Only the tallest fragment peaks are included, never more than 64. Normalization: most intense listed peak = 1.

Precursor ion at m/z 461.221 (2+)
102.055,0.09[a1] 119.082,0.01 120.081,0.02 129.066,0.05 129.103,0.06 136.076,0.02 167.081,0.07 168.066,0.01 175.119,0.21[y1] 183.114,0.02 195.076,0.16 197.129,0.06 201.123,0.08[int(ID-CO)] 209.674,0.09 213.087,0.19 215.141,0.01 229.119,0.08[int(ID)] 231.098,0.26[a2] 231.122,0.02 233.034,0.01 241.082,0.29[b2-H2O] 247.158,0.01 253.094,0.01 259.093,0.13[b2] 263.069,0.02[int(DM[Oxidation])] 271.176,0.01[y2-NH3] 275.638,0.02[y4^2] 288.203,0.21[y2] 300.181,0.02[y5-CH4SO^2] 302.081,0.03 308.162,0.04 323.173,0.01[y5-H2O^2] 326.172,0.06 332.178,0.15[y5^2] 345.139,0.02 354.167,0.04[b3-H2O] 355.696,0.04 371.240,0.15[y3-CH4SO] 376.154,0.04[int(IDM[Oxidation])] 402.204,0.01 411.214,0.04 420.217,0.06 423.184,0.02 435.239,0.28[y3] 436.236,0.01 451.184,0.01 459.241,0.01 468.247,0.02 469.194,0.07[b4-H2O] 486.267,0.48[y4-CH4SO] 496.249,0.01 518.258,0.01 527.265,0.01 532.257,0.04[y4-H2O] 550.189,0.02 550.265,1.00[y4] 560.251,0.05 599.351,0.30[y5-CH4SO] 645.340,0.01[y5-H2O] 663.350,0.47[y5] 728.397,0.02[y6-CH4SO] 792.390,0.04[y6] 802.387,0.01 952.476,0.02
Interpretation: EEIDM[Oxidation]LR (99%)
Modified residues: oxidation on M5
Elemental formula: C37H64N10O15S
Calculated monoisotopic mass: 920.4273 Da
Share of listed intensity explained: 77%
Backbone bonds with an ion: 6 of 6
Residues the ladder does not order: none

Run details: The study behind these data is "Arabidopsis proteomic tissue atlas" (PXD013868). Biological source: Arabidopsis thaliana. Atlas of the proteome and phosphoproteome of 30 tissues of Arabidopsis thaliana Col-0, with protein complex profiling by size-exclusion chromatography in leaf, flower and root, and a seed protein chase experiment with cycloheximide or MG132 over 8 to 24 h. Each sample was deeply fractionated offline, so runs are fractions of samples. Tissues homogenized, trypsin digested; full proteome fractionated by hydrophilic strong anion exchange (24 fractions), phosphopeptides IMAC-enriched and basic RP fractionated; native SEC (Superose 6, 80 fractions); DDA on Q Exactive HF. Conditions of this sample: strain: Columbia-0; genotype: wild type. Peptides were generated by digestion with trypsin. Which instrument and fragmentation? Q Exactive HF and HCD.